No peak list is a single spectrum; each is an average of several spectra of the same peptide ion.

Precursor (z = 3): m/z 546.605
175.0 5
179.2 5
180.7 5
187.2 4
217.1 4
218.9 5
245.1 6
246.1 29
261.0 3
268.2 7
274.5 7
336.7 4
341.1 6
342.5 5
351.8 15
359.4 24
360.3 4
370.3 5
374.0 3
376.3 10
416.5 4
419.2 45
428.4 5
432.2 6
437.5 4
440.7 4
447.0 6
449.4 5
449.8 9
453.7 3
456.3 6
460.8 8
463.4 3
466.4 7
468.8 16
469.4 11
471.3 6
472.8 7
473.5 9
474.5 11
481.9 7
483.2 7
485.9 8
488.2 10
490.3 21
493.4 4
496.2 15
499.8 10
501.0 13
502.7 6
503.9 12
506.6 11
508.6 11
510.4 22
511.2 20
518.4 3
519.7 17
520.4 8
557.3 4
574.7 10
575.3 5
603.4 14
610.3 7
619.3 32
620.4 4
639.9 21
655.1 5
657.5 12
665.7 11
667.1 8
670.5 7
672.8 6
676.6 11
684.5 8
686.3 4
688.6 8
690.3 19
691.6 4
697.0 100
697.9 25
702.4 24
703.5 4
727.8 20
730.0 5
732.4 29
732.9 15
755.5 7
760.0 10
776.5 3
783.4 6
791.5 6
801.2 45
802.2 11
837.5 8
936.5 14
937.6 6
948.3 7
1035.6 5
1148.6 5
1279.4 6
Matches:
1) DEPNFVVFAEMLAR | high
Mods: none
Cleavages seen: 11 of 13
Protein match: Aminopeptidase 1 (ape1, Q9USX1)
Position in protein: 609-622
Residues whose order the peaks leave open: D1-E2, P3-N4
Assigned peaks: 175.0 [y1] | 246.1 [y2] | 359.4 [y3] | 490.3 [y4] | 619.3 [y5] | 690.3 [y6] | 837.5 [y7] | 419.2 [y7²⁺] | 936.5 [y8] | 468.8 [y8²⁺] | 1035.6 [y9] | 518.4 [y9²⁺] | 245.1 [b2] | 456.3 [b4] | 603.4 [b5] | 702.4 [b6] | 351.8 [b6²⁺] | 801.2 [b7] | 948.3 [b8] | 510.4 [b9²⁺] | 1148.6 [b10] | 574.7 [b10²⁺] | 697.0 [b12²⁺] | 732.4 [b13²⁺] | 783.4 [b7-H2O] | 217.1 [a2] | 360.3 [y3 M+1] | 620.4 [y5 M+1] | 703.5 [b6 M+1] | 802.2 [b7 M+1] | 937.6 [y8 M+1]

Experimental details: The origin of the sample is Schizosaccharomyces pombe. How were the ions fragmented? By CID. Fragments were measured at unit resolution, so match them within 0.5 m/z.